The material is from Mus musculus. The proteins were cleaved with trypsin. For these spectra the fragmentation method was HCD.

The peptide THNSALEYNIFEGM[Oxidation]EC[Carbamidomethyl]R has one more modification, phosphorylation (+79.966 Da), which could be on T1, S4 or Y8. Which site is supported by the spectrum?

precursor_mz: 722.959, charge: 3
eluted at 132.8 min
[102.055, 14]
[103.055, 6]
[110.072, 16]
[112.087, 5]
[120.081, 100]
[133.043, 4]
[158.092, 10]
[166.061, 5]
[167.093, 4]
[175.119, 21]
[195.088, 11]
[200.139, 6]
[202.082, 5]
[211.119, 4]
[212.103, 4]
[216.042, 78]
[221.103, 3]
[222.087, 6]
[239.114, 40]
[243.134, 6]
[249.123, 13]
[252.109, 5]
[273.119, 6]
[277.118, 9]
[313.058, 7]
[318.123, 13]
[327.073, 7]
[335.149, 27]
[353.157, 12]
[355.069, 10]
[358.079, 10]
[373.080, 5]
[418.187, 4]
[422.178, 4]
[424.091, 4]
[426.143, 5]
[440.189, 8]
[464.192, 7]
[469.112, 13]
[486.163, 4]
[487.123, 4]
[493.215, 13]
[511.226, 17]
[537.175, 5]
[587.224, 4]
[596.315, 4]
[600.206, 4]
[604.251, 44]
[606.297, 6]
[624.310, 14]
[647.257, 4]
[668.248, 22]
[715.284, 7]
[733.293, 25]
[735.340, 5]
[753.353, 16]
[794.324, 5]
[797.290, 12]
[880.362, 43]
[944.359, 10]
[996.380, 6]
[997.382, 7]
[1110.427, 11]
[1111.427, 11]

The site is Y8: THNSALEY[Phospho]NIFEGM[Oxidation]EC[Carbamidomethyl]R. Y8 accounts for b5+ at 511.226, b6+ at 624.310 and b7+ at 753.353, which S4 cannot do. Supporting ion data: b2+ at 239.114, b5+ at 511.226 and b7+ at 753.353. Fit: Y8, not T1.

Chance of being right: 99%
Peak labels: {"y1+ +R": 175.119, "y2+ +C[Carbamidomethyl]": 335.149, "y3+ +E": 464.192, "y5+ +GM[Oxidation]": 668.248, "y6+ +E": 797.290, "y7+ +F": 944.359, "b2+ +TH": 239.114, "b3+ +N": 353.157, "b4+ +S": 440.189, "b5+ +A": 511.226, "b6+ +L": 624.310, "b7+ +E": 753.353, "b8+ +Y[Phospho]": 996.380, "b9+ +N": 1110.427, "y1-NH3+": 158.092, "y2-NH3+": 318.123, "y5-CH4SO+": 604.251, "y6-CH4SO+": 733.293, "y7-CH4SO+": 880.362, "b2-H2O+": 221.103, "b4-H2O+": 422.178, "b5-H2O+": 493.215, "b6-H2O+": 606.297, "b7-H2O+": 735.340, "a2+": 211.119, "a6+": 596.315, "NS internal": 202.082, "LE internal": 243.134, "FE-CO internal": 249.123, "HN internal": 252.109, "NSA internal": 273.119, "FE internal": 277.118, "EY[Phospho]-H2O internal": 355.069, "Y[Phospho]N internal": 358.079, "EY[Phospho] internal": 373.080, "EY[Phospho]N-H2O internal": 469.112, "LEY[Phospho] internal": 486.163, "EY[Phospho]N internal": 487.123, "LEY[Phospho]N internal": 600.206, "E immonium": 102.055, "H immonium": 110.072, "R-NH3 immonium": 112.087, "F immonium": 120.081, "C(cam) immonium": 133.043, "Y(ph) immonium": 216.042, "b8+ M+1": 997.382, "b9+ M+1": 1111.427}